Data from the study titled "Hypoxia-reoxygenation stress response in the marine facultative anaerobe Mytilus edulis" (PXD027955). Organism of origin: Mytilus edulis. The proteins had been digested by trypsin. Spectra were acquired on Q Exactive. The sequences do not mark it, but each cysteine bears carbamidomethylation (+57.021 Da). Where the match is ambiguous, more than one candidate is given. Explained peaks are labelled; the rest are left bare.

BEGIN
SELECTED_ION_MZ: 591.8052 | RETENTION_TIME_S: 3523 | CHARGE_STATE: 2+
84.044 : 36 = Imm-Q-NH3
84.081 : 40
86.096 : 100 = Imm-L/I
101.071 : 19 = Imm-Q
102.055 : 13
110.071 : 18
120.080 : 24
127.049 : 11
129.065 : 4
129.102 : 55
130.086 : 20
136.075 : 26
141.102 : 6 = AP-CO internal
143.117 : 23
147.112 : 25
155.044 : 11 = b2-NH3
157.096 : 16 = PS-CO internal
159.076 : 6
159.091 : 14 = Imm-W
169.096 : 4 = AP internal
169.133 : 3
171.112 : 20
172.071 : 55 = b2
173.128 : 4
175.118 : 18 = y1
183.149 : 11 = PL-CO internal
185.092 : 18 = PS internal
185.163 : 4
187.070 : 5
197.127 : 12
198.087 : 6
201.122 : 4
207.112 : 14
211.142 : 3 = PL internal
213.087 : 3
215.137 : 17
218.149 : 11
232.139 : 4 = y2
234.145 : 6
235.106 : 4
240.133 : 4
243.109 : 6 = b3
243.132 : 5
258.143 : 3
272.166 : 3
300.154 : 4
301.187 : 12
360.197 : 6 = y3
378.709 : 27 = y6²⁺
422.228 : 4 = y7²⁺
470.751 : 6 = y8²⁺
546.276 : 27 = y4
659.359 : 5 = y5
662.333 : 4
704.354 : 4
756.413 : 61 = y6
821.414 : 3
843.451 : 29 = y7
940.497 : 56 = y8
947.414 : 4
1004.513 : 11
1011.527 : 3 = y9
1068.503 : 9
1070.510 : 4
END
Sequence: GNAPSPLWQGR - 99%
Mods: none
Precursor mass error: +1.4 ppm
Share of listed intensity explained: 55%
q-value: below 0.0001
Source protein: SLC5A6 (MEDL_6259, A0A8S3Q3W2)
Protein positions: 371-381
Species: Mytilus edulis